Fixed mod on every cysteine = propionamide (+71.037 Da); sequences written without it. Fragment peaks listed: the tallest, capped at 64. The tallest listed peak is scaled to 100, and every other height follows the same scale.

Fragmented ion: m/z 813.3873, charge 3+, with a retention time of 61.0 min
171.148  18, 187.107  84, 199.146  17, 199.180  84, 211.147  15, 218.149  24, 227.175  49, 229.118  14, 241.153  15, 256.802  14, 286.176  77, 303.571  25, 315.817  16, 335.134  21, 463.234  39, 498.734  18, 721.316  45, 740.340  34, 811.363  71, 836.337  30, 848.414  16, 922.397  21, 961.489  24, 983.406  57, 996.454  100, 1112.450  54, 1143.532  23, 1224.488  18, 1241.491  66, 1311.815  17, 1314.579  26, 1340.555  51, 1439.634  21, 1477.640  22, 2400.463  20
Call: IIMTSSASGIYGNFGQANYCAAK - good, 90%
Modifications: only the fixed ones | Chemical formula: C106H164N28O34S2 | Mass error: -0.2 ppm | Intensity explained: 46% | Cleavages seen: 10 of 22 | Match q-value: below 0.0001 | Protein: Peroxisomal multifunctional enzyme type 2 (HSD17B4, A0AAA9TEQ9) | Taxon: Bos taurus | Order not shown by the fragments: M3-G9, G12-N13, G15-Q16, N18-Y19, C20-A21, A22-K23
Fragment ions: 218.15 is y2; 463.23 is y4; 740.34 is y6; 811.36 is y7; 996.45 is y9; 498.73 is y9^2; 1143.53 is y10; 1314.58 is y12; 1477.64 is y13; 227.18 is b2; 848.41 is b9; 961.49 is b10; 922.40 is y8-NH3; 199.18 is a2; 335.13 is internal YGN

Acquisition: Species sampled: Bos taurus. Sample details: strain: German Holstein; material: kidney cortex and medulla; medium: total mixed ration, 15% crude protein. The digestion used trypsin. The instrument used was Q Exactive HF.